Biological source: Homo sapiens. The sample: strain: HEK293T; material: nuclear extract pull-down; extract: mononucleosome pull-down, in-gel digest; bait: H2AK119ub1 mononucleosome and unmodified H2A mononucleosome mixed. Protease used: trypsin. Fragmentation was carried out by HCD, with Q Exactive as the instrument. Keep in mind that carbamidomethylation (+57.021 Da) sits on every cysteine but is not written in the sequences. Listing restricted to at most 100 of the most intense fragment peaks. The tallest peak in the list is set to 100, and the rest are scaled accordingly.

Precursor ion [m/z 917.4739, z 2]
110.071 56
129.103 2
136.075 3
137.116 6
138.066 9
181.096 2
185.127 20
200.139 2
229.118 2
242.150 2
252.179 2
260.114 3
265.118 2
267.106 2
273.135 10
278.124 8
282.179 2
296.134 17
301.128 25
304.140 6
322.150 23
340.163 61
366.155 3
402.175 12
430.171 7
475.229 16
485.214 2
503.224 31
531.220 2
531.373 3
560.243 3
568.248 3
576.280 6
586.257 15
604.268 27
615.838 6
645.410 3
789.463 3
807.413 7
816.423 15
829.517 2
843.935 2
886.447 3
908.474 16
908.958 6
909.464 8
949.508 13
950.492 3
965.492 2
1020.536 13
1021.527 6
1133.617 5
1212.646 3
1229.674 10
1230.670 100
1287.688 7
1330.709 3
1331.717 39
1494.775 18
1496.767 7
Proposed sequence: TTHYTPLACGSNPLK[Label:13C(6)15N(2)]R[Label:13C(6)15N(4)]
Probability: 99%
Mods: a heavy SILAC label on K15 and a heavy SILAC label on R16
Precursor mass error: +0.6 ppm
Bonds covered: 11 of 15
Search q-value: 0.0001
Protein's organism: Homo sapiens
Stretches of unproven order: G10-S11, P13-K15
Peak annotations:
110.071	immonium H
136.075	immonium Y
185.127	y1
265.118	internal YT
273.135	internal HY-CO
282.179	internal PLA
301.128	internal HY
322.150	b3-H2O
340.163	b3
402.175	internal THY
475.229	a4
485.214	b4-H2O
503.224	b4
531.373	y4
576.280	a5
586.257	b5-H2O
604.268	b5
615.838	y11²⁺
645.410	y5
789.463	y7
807.413	y14-H2O²⁺
816.423	y14²⁺
908.474	prec-H2O²⁺
908.958	prec-NH3²⁺
909.464	prec-NH3²⁺ M+1
949.508	y8
1020.536	y9
1133.617	y10
1212.646	y11-H2O
1230.670	y11
1331.717	y12
1494.775	y13